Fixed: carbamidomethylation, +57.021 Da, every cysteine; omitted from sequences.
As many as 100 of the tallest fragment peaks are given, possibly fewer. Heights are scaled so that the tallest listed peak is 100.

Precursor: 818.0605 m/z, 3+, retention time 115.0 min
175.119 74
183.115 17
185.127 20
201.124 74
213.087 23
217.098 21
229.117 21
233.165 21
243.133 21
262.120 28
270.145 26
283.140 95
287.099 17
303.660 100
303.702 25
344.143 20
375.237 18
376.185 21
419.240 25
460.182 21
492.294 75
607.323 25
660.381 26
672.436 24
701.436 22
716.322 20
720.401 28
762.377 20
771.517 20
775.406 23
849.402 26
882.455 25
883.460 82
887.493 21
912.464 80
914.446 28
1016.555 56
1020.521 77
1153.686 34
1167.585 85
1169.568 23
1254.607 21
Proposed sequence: VEDPGQIEGNM[Oxidation]VFHYLDIFGR [probable, 85%] or other [outside chance, 15%]
Mods: oxidation on M11
Chemical formula: C110H162N28O34S
Error: +2.8 ppm
Matched intensity: 44%
Bonds covered: 9 of 20
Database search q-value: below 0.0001
Source protein: Tryptophan--tRNA ligase (trpS, Q8DRR1)
Location: 236-256
Species: Streptococcus mutans
Precursor neutral mass: 2451.160 Da
Order taken from the database: V1-E2, P4-V12, I18-G20
Fragment ions:
  175.119 y1
  201.124 a2
  229.117 b2
  283.140 internal-PGQ
  344.143 b3
  376.185 internal-DIF
  492.294 y4
  607.323 y5
  720.401 y6
  883.460 y7
  1020.521 y8
  1167.585 y9

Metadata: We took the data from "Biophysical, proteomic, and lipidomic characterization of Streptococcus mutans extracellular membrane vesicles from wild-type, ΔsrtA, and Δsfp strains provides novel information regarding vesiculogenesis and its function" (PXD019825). This sample is of Streptococcus mutans serotype C origin. Conditions of this sample: material: cytoplasmic membrane; medium: Terleckyj defined medium; genotype: wild type. Enzyme used for proteolysis: trypsin. Spectra were acquired on Q Exactive HF.